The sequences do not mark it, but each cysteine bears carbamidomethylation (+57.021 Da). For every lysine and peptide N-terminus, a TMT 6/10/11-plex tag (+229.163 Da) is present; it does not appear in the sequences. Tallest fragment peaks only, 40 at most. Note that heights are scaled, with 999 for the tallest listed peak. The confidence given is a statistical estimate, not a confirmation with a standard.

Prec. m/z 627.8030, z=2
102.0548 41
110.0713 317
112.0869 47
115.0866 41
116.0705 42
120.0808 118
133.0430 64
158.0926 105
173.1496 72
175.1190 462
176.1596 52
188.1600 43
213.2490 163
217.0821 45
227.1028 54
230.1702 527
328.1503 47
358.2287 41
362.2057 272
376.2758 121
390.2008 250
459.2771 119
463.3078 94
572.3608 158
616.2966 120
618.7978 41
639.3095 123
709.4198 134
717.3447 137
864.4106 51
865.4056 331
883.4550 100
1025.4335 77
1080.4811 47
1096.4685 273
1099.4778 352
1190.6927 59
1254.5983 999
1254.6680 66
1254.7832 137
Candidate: CPETFSER
Reliability: 0.95
PTMs: only the fixed ones | Monoisotopic mass: 1253.5913 Da | Share of listed intensity explained: 60% | Cleavages seen: 5 of 7 | Protein: Probable E3 ubiquitin-protein ligase HERC6 (HERC6, Q8IVU3) | Protein's organism: Homo sapiens | Neutral mass: 1253.591 Da | Order not fixed by the main ion series: P2-E3, S6-E7
Fragment ions:
175.1190,y1
639.3095,y5
865.4056,y7
390.2008,b1
616.2966,b3
717.3447,b4
864.4106,b5
1080.4811,b7
158.0926,y1-NH3
362.2057,a1
618.7978,prec-H2O^2+
1254.5983,prec
328.1503,internal PET
102.0548,Imm-E
112.0869,Imm-R-NH3
120.0808,Imm-F
133.0430,Imm-C(cam)
230.1702,cleaved tag

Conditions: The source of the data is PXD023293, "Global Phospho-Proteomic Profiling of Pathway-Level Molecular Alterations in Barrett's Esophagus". The origin of the sample is Homo sapiens. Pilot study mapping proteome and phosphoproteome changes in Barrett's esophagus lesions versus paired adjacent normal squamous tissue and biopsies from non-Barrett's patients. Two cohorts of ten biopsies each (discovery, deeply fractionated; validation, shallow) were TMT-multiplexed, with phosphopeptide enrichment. Sample details: material: esophageal biopsy; multiplexed: Barrett's esophagus, paired adjacent normal and non-Barrett's control biopsies. Proteolysis was carried out with trypsin. Source instrument: Q Exactive HF-X. These are deconvoluted peaks, so an ion of higher charge, the precursor included, can appear at its 1+ m/z.